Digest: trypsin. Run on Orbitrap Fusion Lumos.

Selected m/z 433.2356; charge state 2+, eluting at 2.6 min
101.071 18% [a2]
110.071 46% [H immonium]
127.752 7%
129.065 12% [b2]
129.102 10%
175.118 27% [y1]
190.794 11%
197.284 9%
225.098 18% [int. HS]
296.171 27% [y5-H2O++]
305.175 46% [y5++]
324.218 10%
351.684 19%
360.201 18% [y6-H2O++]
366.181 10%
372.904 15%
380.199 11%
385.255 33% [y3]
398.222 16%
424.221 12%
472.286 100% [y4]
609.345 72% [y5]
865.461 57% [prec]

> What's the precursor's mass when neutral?
The value is 864.457 Da, the product of (m/z − 1.00728) and 2.

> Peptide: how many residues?
Residue count: 8.

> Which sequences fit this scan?
AGQHSPLR, secure, 99%

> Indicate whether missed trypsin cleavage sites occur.
No, none.

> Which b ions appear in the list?
b2.